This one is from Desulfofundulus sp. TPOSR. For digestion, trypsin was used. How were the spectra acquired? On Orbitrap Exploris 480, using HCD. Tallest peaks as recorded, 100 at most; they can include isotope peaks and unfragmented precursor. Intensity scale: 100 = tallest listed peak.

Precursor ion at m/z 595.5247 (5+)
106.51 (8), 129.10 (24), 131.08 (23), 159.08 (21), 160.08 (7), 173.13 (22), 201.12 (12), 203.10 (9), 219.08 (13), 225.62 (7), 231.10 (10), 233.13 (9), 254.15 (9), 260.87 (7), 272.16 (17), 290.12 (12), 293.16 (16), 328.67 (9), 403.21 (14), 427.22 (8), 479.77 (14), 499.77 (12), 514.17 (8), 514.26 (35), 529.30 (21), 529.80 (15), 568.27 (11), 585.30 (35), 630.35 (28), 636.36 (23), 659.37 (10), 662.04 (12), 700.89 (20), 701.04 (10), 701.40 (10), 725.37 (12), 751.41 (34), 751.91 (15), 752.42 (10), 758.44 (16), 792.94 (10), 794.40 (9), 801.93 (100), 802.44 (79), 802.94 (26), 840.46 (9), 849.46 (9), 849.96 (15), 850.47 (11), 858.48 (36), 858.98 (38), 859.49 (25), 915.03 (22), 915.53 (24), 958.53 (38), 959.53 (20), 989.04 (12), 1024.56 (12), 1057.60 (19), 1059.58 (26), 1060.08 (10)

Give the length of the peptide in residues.
The peptide has 28 residues.

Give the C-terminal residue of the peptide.
Lysine, i.e. K.

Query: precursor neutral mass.
2972.587 Da, found by subtracting 1.00728 from the m/z and multiplying the difference by 5.

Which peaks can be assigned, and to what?
y1-H2O at 129.10; a2 at 131.08; b2 at 159.08; internal SI-CO at 173.13; internal SI at 201.12; internal TT at 203.10; internal AM(ox) at 219.08; internal TE at 231.10; b3-H2O at 254.15; b3 at 272.16; internal AAM(ox) at 290.12; internal IAAM(ox) at 403.21; y8^2 at 479.77; b5 at 514.26; y9^2 at 529.30; b6-NH3 at 568.27; b6 at 585.30; y5 at 630.35; y11^2 at 636.36; y17^3 at 659.37; y12^2 at 700.89; b8-H2O at 725.37; y13^2 at 751.41; y13^2 13C at 751.91; y6 at 758.44; y14-H2O^2 at 792.94; y14^2 at 801.93; y14^2 13C at 802.44; y14^2 13C2 at 802.94; y15-H2O^2 at 849.46; y15-NH3^2 at 849.96; y15-NH3^2 13C at 850.47; y15^2 at 858.48; y15^2 13C at 858.98; y15^2 13C2 at 859.49; y16^2 at 915.03; y16^2 13C at 915.53; y8 at 958.53; y8 13C at 959.53; y9 at 1057.60; y19^2 at 1059.58; y19^2 13C at 1060.08

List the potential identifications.
SALQNAASIAAM(ox)ILTTETLVAEKPEKEK, 0.99

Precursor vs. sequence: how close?
From the calculated m/z, 595.5221, an error of +4.4 ppm follows.

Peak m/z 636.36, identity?
m/z 636.36, ion y11^2, the last 11 residues (TLVAEKPEKEK), charge 2+.

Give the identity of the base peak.
m/z 801.93, ion y14^2, the last 14 residues (TTETLVAEKPEKEK), charge 2+.